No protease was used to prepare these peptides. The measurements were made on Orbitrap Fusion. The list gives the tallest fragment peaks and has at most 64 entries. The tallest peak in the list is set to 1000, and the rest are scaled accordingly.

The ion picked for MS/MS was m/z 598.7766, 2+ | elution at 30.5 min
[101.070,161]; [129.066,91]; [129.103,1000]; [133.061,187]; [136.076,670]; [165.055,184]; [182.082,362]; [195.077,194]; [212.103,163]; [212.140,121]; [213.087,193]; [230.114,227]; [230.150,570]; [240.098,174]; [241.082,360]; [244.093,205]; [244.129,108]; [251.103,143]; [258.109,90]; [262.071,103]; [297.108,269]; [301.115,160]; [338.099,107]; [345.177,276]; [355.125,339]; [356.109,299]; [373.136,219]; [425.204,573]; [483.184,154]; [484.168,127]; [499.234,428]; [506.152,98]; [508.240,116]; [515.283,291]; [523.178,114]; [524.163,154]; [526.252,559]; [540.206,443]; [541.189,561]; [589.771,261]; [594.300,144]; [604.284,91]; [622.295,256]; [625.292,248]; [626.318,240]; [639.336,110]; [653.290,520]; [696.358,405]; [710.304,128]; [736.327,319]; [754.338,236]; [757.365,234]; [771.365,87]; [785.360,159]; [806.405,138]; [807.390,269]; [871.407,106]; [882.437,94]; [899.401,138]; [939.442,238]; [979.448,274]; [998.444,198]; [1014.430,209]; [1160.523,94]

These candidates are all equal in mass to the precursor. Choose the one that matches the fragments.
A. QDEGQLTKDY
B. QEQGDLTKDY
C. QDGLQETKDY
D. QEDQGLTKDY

(D)
Matched b and y ions stand at 8 for A, 8 for B, 7 for C and 10 for D.

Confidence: very strong
What each peak is: y1 = 182.082, y2 = 297.108, y3 = 425.204, y4 = 526.252, y5 = 639.336, y6 = 696.358, y8 = 939.442, b2 = 258.109, b3 = 373.136, b9^2+ = 508.240, y7-H2O = 806.405, y7-NH3 = 807.390, b2-H2O = 240.098, b2-NH3 = 241.082, b3-H2O = 355.125, b3-NH3 = 356.109, b4-H2O = 483.184, b4-NH3 = 484.168, b5-H2O = 540.206, b5-NH3 = 541.189, b6-H2O = 653.290, b7-H2O = 754.338, b8-H2O = 882.437, b9-NH3 = 998.444, b9-H2O^2+ = 499.234, a1 = 101.070, a2 = 230.114, precursor-H2O^2+ = 589.771, int(TK-H2O) = 212.140, int(TK) = 230.150, int(DQ) = 244.093, int(KD) = 244.129, int(DQG) = 301.115, int(TKD) = 345.177, Y immonium = 136.076
Likely interfering peptide: ARYSGSYNDY, 2+, precursor 598.26. Ions: b6 = 622.295, b7 = 785.360, b8 = 899.401, b9 = 1014.430